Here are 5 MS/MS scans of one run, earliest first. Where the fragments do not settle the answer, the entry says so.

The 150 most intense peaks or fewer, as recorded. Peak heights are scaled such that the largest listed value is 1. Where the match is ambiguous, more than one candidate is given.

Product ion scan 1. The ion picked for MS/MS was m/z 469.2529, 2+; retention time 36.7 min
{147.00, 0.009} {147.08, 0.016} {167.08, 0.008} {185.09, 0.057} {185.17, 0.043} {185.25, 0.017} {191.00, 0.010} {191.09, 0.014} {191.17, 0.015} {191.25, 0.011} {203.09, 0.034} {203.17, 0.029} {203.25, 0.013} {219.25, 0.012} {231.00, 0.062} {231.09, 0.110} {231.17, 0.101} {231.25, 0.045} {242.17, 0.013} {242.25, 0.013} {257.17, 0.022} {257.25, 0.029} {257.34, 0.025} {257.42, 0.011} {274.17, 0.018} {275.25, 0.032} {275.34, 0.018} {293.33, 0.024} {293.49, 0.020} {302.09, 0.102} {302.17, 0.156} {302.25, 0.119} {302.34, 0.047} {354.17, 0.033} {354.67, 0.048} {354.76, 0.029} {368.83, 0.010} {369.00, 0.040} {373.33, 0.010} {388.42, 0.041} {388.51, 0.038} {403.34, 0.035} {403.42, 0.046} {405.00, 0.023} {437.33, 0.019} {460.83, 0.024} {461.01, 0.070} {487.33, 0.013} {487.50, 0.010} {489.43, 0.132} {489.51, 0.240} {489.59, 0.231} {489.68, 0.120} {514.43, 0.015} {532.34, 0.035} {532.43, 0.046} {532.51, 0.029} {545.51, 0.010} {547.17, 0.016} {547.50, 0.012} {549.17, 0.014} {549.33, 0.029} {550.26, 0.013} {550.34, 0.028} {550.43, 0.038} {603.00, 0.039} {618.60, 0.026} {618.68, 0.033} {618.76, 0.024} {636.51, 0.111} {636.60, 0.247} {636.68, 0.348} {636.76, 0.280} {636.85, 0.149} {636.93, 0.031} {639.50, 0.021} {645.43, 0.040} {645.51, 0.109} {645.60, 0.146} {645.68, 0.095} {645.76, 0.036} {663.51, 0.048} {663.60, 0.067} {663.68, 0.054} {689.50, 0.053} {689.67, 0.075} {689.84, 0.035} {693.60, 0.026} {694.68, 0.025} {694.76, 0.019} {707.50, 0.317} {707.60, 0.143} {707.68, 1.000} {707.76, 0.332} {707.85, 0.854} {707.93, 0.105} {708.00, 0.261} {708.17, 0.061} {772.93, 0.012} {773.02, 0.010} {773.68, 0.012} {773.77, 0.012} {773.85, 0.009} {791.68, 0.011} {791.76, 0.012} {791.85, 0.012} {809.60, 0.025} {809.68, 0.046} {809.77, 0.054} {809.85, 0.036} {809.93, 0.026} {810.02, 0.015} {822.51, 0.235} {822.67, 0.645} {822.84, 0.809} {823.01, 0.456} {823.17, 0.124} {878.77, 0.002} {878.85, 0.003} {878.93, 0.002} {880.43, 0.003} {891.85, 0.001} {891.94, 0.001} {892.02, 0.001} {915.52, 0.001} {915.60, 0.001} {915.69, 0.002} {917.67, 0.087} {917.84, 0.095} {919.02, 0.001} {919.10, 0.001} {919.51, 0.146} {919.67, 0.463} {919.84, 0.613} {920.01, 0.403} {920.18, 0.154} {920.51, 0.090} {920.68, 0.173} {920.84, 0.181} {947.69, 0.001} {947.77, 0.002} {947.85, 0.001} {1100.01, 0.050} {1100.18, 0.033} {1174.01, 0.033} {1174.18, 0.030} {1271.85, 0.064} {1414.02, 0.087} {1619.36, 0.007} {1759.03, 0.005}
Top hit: DDAFTIKK (prob. 90%)
Modifications: none
Share of listed intensity explained: 24%
Bonds covered: 6 of 7
Neutral mass: 936.491 Da
Order taken from the database: none
Fragment ions: {"275.25": "y2", "388.42": "y3", "489.51": "y4", "636.68": "y5", "707.68": "y6", "354.67": "y6 2+", "822.84": "y7", "231.09": "b2", "302.17": "b3", "550.43": "b5", "663.60": "b6", "257.34": "y2-H2O", "618.68": "y5-H2O", "689.67": "y6-H2O", "532.43": "b5-H2O", "645.60": "b6-H2O", "203.17": "a2"}

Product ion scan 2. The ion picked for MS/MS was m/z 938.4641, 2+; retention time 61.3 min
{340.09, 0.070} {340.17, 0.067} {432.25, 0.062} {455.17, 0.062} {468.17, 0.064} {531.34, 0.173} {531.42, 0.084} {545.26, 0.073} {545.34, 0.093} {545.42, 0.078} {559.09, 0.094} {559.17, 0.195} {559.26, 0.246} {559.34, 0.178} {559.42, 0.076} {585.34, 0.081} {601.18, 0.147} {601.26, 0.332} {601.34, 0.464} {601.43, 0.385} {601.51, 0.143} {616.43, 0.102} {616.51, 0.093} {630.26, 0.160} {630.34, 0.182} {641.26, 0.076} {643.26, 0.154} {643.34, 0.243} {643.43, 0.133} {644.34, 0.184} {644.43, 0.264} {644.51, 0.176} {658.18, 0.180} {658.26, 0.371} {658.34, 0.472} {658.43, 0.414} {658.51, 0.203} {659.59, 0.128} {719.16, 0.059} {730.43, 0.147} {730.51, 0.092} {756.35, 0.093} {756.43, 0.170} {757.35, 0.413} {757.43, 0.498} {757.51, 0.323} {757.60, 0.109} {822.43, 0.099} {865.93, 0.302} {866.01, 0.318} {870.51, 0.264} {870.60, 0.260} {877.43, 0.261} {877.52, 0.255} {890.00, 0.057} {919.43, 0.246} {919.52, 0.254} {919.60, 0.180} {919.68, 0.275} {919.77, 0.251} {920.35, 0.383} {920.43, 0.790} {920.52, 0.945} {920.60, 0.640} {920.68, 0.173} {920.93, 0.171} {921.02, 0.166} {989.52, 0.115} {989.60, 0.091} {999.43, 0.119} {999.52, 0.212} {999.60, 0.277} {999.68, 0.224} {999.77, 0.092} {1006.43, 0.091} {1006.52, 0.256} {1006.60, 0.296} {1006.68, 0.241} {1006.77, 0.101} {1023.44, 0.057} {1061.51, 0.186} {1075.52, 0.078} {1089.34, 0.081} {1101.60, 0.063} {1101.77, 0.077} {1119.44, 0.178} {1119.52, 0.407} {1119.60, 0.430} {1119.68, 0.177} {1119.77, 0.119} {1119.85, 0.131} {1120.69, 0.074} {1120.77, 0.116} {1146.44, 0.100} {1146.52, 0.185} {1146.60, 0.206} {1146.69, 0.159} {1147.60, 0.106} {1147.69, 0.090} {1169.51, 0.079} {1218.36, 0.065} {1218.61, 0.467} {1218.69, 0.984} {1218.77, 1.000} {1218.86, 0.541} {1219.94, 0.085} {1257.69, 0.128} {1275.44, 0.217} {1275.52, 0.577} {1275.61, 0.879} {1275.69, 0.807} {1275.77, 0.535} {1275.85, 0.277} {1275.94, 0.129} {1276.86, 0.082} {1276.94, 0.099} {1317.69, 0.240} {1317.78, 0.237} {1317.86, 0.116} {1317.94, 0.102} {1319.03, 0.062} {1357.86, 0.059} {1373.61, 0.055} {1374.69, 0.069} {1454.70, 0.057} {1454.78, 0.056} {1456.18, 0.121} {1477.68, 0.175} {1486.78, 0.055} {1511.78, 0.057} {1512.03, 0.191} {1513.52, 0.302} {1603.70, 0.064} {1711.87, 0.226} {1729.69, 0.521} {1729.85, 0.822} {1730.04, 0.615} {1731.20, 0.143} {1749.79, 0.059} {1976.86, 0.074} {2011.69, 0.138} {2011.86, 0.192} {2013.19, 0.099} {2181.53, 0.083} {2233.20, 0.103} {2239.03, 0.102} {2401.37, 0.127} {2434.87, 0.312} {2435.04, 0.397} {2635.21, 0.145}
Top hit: GSYGH[Carbamidomethyl]VVIEFEPNKDK (prob. 40%); else [Carbamidomethyl]-GSYGHVVIEFEPNKDK (prob. 25%); else other (prob. 35%)
The doubt is over which residue is modified.
Neutral mass: 1874.914 Da
Fragment ions (first sequence): {"601.34": "y5", "730.43": "y6", "877.43": "y7", "1006.60": "y8", "1119.60": "y9", "1218.77": "y10", "1317.69": "y11", "1512.03": "y12", "756.43": "y12 2+", "559.26": "b5", "658.34": "b6", "757.43": "b7", "870.51": "b8", "999.60": "b9", "1146.60": "b10", "1275.61": "b11", "1486.78": "b13", "1729.85": "b15", "989.52": "y8-NH3", "1101.77": "y9-H2O", "641.26": "b6-NH3", "1257.69": "b11-H2O", "1711.87": "b15-H2O", "531.34": "a5", "630.34": "a6"}

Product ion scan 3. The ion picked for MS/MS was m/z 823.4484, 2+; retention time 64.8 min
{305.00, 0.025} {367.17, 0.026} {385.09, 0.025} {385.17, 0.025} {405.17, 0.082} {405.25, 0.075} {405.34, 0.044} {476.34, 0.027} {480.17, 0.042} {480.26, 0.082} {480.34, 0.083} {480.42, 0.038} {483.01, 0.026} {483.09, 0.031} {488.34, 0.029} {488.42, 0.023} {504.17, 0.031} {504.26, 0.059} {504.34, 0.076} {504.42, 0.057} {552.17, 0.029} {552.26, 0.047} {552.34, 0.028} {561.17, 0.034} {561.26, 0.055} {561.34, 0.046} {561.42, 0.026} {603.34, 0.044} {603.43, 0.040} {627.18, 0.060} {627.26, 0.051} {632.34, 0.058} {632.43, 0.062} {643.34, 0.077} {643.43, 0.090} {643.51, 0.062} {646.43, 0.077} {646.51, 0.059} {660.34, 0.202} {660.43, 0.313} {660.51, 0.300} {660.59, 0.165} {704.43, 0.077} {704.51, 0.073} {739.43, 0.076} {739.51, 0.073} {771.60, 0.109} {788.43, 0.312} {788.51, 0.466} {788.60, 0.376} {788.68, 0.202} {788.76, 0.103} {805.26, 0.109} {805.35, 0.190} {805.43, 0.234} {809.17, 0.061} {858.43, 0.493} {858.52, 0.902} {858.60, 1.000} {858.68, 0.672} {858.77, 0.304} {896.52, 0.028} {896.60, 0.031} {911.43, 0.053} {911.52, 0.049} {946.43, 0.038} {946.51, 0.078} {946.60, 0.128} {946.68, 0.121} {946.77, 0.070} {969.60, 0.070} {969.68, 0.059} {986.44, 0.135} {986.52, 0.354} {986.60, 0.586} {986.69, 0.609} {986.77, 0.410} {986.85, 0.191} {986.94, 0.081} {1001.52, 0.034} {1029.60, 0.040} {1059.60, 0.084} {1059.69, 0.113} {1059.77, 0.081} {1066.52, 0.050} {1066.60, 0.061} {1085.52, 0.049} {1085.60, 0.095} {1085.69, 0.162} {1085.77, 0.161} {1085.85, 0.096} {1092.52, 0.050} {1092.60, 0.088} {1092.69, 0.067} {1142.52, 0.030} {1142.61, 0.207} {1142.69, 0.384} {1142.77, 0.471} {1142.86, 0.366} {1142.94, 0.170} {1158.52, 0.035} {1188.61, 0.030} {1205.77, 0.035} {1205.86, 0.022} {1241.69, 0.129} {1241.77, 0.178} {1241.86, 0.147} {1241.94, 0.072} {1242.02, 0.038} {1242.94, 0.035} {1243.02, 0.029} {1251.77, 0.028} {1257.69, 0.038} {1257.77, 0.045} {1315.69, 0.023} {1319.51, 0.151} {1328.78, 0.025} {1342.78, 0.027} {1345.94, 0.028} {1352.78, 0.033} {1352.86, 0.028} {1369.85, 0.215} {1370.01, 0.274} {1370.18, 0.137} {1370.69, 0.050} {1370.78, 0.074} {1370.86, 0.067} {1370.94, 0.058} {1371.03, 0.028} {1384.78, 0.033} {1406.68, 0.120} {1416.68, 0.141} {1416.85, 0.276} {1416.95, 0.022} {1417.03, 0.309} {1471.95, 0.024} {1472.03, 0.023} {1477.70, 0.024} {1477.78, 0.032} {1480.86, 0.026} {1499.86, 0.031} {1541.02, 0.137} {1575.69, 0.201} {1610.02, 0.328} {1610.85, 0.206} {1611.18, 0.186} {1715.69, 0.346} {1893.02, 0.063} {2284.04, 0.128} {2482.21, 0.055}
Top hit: LYQVGVQPDGTVITR (prob. 90%)
Modifications: none
Share of listed intensity explained: 22%
Bonds covered: 11 of 14
Neutral mass: 1644.882 Da
Order taken from the database: L1-Y2, P8-D9, G10-T11
Fragment ions: {"488.34": "y4", "646.43": "y6", "858.60": "y8", "986.69": "y9", "1085.69": "y10", "1142.77": "y11", "1241.77": "y12", "1370.01": "y13", "405.17": "b3", "504.34": "b4", "561.26": "b5", "660.43": "b6", "788.51": "b7", "1158.52": "b11", "1257.77": "b12", "1371.03": "b13", "1471.95": "b14", "969.60": "y9-NH3", "643.43": "b6-NH3", "771.60": "b7-NH3", "476.34": "a4", "632.43": "a6", "1029.60": "a10"}

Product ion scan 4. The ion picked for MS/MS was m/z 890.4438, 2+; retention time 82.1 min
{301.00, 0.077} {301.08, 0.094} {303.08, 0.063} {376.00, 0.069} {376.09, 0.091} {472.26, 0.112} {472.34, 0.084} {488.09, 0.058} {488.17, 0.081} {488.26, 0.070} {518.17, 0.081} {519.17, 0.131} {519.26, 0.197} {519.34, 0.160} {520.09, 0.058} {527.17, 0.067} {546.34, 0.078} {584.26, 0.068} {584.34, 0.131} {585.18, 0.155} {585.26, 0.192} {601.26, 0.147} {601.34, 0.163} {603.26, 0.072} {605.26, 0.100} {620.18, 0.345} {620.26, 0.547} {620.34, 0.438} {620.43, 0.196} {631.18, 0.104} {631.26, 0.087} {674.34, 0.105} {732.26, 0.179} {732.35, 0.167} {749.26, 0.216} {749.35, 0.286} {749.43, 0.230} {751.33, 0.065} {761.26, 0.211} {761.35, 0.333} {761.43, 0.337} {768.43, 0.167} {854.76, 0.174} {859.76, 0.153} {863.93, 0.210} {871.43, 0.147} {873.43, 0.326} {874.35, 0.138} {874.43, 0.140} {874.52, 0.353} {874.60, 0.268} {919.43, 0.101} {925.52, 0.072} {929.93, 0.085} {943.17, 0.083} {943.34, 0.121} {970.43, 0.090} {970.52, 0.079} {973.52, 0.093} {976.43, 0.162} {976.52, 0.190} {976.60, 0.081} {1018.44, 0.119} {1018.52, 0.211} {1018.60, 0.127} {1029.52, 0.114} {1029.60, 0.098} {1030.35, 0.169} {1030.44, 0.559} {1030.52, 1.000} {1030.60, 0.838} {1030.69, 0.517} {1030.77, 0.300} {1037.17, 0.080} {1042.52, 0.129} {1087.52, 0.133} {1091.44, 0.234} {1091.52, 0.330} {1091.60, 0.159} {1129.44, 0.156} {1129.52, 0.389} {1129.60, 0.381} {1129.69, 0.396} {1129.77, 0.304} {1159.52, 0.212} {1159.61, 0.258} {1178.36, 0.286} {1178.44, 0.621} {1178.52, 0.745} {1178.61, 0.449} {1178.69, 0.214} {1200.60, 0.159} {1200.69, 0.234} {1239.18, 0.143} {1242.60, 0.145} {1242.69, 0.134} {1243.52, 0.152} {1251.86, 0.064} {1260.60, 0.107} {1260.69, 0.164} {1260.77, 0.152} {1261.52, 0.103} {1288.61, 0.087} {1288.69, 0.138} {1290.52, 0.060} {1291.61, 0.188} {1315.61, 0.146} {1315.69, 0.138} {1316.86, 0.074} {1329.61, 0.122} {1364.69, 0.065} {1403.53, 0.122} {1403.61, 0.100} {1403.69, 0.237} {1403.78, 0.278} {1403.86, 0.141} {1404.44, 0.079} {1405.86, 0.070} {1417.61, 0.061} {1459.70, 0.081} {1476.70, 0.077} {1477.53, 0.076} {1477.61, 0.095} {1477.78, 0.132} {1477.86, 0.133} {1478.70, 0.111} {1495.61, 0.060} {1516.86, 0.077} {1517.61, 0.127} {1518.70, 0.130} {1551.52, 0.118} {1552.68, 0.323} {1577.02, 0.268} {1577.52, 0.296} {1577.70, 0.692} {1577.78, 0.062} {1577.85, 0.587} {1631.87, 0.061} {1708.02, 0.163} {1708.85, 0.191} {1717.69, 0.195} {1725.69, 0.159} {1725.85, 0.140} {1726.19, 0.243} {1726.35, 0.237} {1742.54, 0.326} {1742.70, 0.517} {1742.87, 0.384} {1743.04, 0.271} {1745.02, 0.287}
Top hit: LIFNLSDDQITSEQR at M+1 (prob. 55%); else LIFN[Deamidated]LSDDQITSEQR (prob. 20%); else other (prob. 25%)
The 1 Da shift has two readings: isotope or deamidation.
Neutral mass: 1778.873 Da (M+1 peak)
Fragment ions (first sequence): {"303.08": "y2", "519.26": "y4", "620.26": "y5", "976.52": "y8", "1091.52": "y9", "546.34": "y9 2+", "1178.52": "y10", "1291.61": "y11", "1405.86": "y12", "1552.68": "y13", "488.17": "b4", "601.34": "b5", "1159.61": "b10", "1260.69": "b11", "1476.70": "b13", "603.26": "y5-NH3", "584.34": "b5-NH3", "1029.52": "b9-NH3", "1242.60": "b11-H2O", "1243.52": "b11-NH3", "1329.61": "b12-H2O", "1459.70": "b13-NH3", "1477.53": "b13 13C"}

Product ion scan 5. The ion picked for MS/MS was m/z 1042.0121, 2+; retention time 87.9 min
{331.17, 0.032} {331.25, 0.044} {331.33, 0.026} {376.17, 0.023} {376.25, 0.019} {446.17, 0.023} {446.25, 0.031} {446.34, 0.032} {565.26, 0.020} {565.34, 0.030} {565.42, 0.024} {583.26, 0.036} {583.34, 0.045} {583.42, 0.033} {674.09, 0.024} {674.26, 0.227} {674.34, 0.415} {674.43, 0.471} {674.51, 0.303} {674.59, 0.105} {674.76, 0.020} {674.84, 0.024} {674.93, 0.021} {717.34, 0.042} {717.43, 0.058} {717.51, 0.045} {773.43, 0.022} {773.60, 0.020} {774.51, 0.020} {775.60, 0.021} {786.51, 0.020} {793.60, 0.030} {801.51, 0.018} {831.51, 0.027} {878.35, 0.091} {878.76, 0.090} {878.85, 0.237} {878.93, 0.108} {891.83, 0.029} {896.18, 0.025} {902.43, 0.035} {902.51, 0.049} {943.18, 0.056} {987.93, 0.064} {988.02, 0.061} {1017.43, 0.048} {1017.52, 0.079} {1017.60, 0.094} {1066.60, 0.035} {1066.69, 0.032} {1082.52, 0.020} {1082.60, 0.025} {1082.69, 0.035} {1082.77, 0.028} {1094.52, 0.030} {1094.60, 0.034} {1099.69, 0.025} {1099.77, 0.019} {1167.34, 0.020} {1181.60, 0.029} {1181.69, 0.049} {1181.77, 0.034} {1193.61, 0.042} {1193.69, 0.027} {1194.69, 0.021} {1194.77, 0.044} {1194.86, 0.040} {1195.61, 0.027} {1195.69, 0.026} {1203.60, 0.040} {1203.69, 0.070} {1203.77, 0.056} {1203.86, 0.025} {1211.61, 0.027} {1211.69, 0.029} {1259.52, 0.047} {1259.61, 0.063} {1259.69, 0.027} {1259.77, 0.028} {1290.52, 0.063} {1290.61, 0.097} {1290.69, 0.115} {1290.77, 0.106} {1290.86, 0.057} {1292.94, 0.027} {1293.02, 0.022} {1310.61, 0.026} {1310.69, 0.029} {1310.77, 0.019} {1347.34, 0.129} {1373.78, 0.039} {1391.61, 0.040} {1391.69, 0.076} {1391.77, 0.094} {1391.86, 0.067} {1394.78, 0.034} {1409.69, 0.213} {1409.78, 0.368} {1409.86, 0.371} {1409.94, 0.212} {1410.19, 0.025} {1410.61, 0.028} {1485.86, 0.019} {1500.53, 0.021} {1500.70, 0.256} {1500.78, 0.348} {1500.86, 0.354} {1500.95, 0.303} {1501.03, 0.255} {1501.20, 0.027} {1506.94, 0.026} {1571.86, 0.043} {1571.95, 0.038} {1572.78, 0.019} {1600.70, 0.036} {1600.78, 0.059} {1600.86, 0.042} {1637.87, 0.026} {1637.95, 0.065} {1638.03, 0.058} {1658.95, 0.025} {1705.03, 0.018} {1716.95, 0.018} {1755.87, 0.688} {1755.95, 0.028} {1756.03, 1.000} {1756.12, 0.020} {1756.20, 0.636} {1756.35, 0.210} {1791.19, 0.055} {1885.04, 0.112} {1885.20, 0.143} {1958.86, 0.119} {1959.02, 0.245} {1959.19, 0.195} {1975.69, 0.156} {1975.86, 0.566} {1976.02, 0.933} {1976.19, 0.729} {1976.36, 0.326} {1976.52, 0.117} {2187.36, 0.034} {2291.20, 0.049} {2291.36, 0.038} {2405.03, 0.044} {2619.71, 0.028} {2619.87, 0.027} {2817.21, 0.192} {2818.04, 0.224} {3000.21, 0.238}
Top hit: VVEPSAPLSWDEVPMN[Deamidated]GVR (prob. 90%)
Modifications: deamidation on N16
Share of listed intensity explained: 22%
Bonds covered: 14 of 18
Neutral mass: 2082.010 Da
Order taken from the database: P7-L8, G17-R19
Fragment ions: {"331.25": "y3", "446.34": "y4", "674.43": "y6", "773.43": "y7", "902.51": "y8", "1017.60": "y9", "1203.69": "y10", "1290.69": "y11", "1500.86": "y13", "1571.86": "y14", "1658.95": "y15", "1756.03": "y16", "878.85": "y16 2+", "1885.20": "y17", "943.18": "y17 2+", "583.34": "b6", "793.60": "b8", "1066.60": "b10", "1181.69": "b11", "1310.69": "b12", "1409.86": "b13", "1506.94": "b14", "1637.95": "b15", "565.34": "b6-H2O", "775.60": "b8-H2O", "1391.77": "b13-H2O"}

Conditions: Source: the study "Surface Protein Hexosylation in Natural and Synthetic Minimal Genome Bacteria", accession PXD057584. The study covers Mycoplasmoides genitalium G37 and Mycoplasma mycoides subsp. capri str. GM12. The study tests whether the surface protein hexosylation system, which uses hexoses cleaved from exogenous oligosaccharides, is conserved in minimal-genome mycoplasmas, including the synthetic minimal bacterium JCVI-Syn3A. Membrane-enriched proteins were digested and analysed by LC-MS/MS to find hexosylated peptides and sites. Stationary-phase cells grown in SP4 with maltose, PBS-washed, osmotically lysed, membranes pelleted at 36,000 x g; Rapigest, reduction/alkylation, trypsin/Lys-C digest, C18 cleanup; nanoLC C18 on Orbitrap Velos Pro, top-18 CID DDA. Digestion of the proteins employed trypsin. Run on LTQ Orbitrap Velos Pro. Expect fragment mass errors of up to 0.5 m/z.